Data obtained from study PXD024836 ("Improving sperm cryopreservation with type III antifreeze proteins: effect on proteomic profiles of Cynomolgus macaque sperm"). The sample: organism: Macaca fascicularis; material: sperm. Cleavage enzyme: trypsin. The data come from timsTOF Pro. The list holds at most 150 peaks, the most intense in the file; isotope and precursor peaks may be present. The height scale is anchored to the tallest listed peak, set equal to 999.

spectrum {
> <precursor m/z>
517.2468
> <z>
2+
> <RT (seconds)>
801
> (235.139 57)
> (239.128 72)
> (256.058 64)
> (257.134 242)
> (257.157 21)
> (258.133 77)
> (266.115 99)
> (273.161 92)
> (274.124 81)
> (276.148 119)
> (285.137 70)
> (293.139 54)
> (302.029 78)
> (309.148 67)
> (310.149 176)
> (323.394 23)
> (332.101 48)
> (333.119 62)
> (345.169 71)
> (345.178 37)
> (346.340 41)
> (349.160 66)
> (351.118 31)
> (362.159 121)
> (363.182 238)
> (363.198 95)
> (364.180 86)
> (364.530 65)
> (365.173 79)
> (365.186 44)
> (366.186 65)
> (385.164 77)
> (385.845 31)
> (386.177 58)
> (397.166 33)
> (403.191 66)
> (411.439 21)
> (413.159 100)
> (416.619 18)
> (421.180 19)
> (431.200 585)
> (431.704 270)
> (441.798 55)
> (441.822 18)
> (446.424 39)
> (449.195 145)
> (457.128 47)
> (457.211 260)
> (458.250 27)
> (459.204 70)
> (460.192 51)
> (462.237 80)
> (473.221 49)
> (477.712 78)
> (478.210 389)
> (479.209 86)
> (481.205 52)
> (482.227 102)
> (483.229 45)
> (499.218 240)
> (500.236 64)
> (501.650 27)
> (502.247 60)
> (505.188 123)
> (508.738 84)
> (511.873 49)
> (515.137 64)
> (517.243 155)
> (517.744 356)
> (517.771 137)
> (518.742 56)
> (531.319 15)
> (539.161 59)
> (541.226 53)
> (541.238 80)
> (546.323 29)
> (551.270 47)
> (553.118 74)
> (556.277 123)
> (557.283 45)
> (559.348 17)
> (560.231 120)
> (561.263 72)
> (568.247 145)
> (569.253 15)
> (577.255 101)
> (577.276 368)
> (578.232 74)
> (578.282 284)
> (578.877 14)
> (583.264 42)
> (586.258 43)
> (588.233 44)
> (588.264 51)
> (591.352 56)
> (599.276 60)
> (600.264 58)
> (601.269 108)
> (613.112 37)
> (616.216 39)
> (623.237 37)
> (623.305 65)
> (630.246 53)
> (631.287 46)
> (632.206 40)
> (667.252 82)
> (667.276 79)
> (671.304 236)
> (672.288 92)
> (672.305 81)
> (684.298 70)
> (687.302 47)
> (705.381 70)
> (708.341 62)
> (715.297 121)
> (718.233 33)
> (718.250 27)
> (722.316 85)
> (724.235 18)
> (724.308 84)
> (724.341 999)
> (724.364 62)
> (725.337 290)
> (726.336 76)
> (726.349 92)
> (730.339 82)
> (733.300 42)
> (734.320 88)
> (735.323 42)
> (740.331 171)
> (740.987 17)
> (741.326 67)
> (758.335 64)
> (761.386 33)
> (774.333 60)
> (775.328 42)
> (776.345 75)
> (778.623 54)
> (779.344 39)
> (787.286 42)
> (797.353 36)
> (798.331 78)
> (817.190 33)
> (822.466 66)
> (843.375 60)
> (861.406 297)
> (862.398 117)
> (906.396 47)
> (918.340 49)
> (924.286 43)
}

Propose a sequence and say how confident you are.
ATHFVDSEK
Certainty: 99%

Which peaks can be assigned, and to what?
724.34 y6, 431.20 y7²⁺, 478.21 y4, 577.28 y5, 861.41 y7, 578.28 y5 iso1, 431.70 y7²⁺ iso1, 457.21 b4, 363.18 y3, 671.30 b6, 310.15 b3, 740.33 b7-H2O, 517.24 precursor²⁺, 449.20 int FVDS, 556.28 b5, 276.15 y2, 479.21 y4 iso1, 508.74 precursor-NH3²⁺, 730.34 a7, 672.31 b6 iso1, 345.17 y3-H2O, 758.34 b7, 843.38 y7-H2O, 386.18 int THF, 460.19 y4-H2O, 557.28 b5 iso1

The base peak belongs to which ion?
m/z 724.341 is due to y6, that is, the last 6 residues (FVDSEK), charge 1+.